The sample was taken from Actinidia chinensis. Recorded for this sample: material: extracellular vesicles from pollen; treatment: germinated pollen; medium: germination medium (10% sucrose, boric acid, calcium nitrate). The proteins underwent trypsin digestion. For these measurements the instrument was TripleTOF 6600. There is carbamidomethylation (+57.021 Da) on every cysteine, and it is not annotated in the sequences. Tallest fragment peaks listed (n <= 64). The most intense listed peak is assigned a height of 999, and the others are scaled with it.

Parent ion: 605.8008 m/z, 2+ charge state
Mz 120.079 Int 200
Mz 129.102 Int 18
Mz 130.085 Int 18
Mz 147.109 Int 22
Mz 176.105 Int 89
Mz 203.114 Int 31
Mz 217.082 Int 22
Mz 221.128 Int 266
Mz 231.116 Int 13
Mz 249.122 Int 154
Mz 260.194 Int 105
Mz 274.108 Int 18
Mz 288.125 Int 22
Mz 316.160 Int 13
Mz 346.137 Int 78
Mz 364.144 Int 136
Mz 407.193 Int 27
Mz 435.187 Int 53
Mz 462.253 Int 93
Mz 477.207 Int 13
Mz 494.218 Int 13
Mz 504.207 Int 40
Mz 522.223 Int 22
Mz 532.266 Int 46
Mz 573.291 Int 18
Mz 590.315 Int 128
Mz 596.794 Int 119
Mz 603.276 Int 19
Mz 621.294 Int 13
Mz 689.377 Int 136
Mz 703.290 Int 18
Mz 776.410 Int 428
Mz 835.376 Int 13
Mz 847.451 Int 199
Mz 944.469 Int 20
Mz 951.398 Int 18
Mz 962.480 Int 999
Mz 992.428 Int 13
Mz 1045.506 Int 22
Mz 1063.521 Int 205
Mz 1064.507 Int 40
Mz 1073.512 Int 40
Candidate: FTDASVQSDIK
ID confidence: 0.99
Competing matches: none in contention
Molecular formula: C52H83N13O20
Explained intensity: 92%
Backbone bonds with an ion: 9 of 10
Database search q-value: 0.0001
Protein's organism: Actinidia chinensis
Neutral mass: 1209.587 Da
Order not fixed by the main ion series: S8-D9
Ion assignments: y2 (260.19), y4 (462.25), y5 (590.32), y6 (689.38), y7 (776.41), y8 (847.45), y9 (962.48), y10 (1063.52), y10(2+) (532.27), b2 (249.12), b3 (364.14), b4 (435.19), b5 (522.22), b6 (621.29), b9 (951.40), b10 (1064.51), y1-H2O (129.10), y1-NH3 (130.09), y5-NH3 (573.29), y9-H2O (944.47), y10-H2O (1045.51), b2-H2O (231.12), b3-H2O (346.14), b5-H2O (504.21), b6-H2O (603.28), a2 (221.13), a4 (407.19), p-H2O(2+) (596.79), internal TD (217.08), imm F (120.08)